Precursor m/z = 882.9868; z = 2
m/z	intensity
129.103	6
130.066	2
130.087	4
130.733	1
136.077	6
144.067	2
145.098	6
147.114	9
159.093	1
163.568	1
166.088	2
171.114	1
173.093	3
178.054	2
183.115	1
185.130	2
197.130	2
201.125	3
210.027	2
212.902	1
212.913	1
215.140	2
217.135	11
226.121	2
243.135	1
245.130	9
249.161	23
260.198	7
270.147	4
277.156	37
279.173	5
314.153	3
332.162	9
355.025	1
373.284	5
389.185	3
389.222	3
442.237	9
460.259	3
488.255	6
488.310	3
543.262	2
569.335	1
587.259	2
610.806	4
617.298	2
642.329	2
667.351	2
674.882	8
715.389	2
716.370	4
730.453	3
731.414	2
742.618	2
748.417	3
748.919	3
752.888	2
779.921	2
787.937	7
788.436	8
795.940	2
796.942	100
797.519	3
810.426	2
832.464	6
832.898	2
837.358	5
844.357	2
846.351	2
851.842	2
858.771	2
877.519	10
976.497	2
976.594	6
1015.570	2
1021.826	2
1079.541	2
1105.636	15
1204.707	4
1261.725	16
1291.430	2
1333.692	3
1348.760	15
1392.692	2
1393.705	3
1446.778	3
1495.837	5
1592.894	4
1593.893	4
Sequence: TAPFSGVEVFNKN(+0.98)LLK (prob. 95%)
Mods: deamidation on N13 | Monoisotopic mass: 1763.9458 Da | Error: +7.5 ppm | Bonds covered: 14 of 15 | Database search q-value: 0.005 | Measured neutral mass: 1763.959 Da
Interpreted peaks:
- y1-18, 129.103
- y1-17, 130.087
- a2, 145.098
- y1, 147.114
- b2, 173.093
- internal-PF-28, 217.135
- internal-PF, 245.130
- y2, 260.198
- b3, 270.147
- internal-PFS-18, 314.153
- internal-PFS, 332.162
- y3, 373.284
- internal-PFSG, 389.185
- internal-PFSGV, 488.255
- y4, 488.310
- b6-18, 543.262
- internal-PFSGVE, 617.298
- b7-18, 642.329
- y12^2, 674.882
- y6, 730.453
- y13^2, 748.417
- y13^2+i, 748.919
- y14-18^2, 787.937
- y14-17^2, 788.436
- y14^2, 796.942
- y15^2, 832.464
- y7, 877.519
- y8, 976.594
- y9, 1105.636
- y10, 1204.707
- y11, 1261.725
- y12, 1348.760
- b13, 1392.692
- b13+i, 1393.705
- y13, 1495.837
- y14, 1592.894
- y14+i, 1593.893

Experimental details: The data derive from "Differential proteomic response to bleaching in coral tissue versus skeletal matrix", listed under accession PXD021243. Conditions of this sample: organism: Montipora capitata; material: skeletal matrix; treatment: non-bleached. The digestion used trypsin. Mass spectrometer: Q Exactive. Fragmentation method: HCD.